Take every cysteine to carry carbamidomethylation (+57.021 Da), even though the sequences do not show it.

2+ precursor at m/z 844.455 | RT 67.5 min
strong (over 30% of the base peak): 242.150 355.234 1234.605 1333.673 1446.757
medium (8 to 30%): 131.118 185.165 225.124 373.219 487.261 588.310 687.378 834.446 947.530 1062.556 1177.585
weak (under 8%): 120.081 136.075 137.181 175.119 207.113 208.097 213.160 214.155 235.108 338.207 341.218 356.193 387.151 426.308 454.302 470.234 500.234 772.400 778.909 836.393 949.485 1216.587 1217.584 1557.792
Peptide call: IQLVGDDLFVTNPTR
Reliability: 99%
PTMs: none
Molecular formula: C75H122N20O24
Matched intensity: 91%
Observed mass: 1686.895 Da
Residues whose order the peaks leave open: I1-Q2, P13-T14
Fragment assignments: 242.150 b2, 1234.605 y11, 1333.673 y12, 355.234 b3, 1446.757 y13, 834.446 y7, 947.530 y8, 588.310 y5, 1062.556 y9, 687.378 y6, 225.124 b2-NH3, 373.219 y3, 1177.585 y10, 487.261 y4, 185.165 internal LV-CO, 214.155 a2, 341.218 internal QLV, 175.119 y1, 778.909 y14-H2O^2+, 213.160 internal LV, 426.308 a4, 454.302 b4, 356.193 y3-NH3, 120.081 F immonium, 470.234 y4-NH3, 1557.792 y14-NH3, 1217.584 y11-NH3, 1216.587 y11-H2O, 338.207 b3-NH3, 387.151 internal VGDD

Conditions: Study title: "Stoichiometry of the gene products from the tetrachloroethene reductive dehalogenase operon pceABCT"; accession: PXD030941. organism=Dehalobacter restrictus. Cleavage enzyme: trypsin. MS2 spectra: HCD, acquired on Orbitrap Exploris 480.